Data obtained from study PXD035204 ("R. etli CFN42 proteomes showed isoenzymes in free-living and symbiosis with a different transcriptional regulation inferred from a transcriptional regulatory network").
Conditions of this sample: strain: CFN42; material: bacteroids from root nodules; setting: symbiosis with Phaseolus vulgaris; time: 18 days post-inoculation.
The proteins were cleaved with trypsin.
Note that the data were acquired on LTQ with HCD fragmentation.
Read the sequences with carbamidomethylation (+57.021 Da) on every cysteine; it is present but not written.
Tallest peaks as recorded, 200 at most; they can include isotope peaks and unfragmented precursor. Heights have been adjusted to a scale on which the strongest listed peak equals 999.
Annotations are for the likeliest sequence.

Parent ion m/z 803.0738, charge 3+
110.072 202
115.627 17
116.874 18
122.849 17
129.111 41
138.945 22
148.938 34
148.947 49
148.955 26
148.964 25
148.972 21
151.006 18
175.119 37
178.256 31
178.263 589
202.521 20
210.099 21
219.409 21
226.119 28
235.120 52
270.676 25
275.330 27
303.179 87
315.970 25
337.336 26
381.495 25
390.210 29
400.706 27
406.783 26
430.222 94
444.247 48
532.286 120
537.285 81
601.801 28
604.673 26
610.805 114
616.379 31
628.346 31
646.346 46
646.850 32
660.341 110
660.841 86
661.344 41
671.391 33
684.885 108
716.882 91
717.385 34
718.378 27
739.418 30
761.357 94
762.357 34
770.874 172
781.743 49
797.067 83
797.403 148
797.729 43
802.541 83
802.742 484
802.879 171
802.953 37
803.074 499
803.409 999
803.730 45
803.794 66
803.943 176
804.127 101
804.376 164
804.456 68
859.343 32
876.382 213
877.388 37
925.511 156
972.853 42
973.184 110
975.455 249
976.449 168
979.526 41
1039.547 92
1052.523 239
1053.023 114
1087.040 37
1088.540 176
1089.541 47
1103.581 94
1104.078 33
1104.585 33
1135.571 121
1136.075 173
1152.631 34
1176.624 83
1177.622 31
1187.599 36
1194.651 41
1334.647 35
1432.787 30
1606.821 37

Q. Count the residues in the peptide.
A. Residue count: 22.

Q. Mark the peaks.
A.
175.119	y1 +R
390.210	y4 +GSA
532.286	y6 +AA
761.357	y8 +ND
876.382	y9 +D
975.455	y10 +V
1088.540	y11 +I
1187.599	y12 +V
1334.647	y13 +M(+15.99)
1087.040	y20^2
1135.571	y21^2 +P
235.120	b2 +HP
430.222	b7^2
537.285	b9^2 +LT
610.805	b10^2 +M(+15.99)
660.341	b11^2 +V
716.882	b12^2 +I
1103.581	y21-CH4SO^2
444.247	b4-H2O
601.801	b10-H2O^2
781.743	precursor-CH4SO^3
797.067	precursor-H2O^3
797.403	precursor-NH3^3
803.074	precursor^3
110.072	imm. H
660.841	b11^2 isotope
661.344	b11^2 2nd isotope
717.385	b12^2 isotope
762.357	y8 isotope
803.409	precursor^3 isotope
877.388	y9 isotope
1089.541	y11 isotope
1104.078	y21-CH4SO^2 isotope
1104.585	y21-CH4SO^2 2nd isotope
1136.075	y21^2 isotope

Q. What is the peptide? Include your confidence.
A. {"HPARPYHLTM(+15.99)VIVDNDAAGSAR": "99%"}